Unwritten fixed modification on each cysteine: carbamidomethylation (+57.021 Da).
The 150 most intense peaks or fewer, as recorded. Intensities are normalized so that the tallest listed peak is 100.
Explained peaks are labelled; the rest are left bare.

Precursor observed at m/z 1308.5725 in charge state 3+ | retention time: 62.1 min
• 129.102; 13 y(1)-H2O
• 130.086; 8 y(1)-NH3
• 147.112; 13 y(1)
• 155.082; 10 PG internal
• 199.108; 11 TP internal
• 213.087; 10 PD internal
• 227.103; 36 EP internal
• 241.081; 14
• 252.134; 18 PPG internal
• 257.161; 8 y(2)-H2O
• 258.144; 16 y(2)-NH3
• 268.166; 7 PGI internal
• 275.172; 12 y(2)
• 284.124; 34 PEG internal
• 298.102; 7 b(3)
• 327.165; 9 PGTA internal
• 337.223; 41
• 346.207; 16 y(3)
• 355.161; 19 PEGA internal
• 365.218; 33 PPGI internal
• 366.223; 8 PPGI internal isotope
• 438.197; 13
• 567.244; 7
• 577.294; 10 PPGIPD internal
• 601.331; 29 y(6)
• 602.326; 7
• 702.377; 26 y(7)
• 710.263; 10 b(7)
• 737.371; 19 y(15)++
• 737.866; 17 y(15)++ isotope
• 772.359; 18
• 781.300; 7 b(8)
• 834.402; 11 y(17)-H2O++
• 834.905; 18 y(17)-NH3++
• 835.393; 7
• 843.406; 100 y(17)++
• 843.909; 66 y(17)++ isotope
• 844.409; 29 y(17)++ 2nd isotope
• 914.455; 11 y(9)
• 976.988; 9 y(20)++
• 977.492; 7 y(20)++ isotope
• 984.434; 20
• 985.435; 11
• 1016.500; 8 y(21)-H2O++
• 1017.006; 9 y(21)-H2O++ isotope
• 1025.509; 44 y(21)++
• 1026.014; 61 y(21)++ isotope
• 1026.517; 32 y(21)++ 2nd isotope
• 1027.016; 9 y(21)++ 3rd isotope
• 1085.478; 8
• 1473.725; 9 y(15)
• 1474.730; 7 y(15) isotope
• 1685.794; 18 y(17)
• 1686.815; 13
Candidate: (pyro)-QGEEPEGATESTGNQESCPPGIPDTGSASRPDTPGTAQK, good, 90%
Modifications: cyclisation to pyroglutamate on the N-terminus; Formula: C158H247N47O68S; Theoretical neutral mass: 3922.7035 Da; Bond coverage: 13 of 38; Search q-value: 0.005; Observed mass: 3922.696 Da

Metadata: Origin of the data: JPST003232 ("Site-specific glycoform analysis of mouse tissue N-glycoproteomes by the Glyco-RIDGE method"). Species of origin: Mus musculus. The sample: material: stomach. Proteins were subjected to digestion with trypsin. Acquisition instrument: LTQ Orbitrap Velos.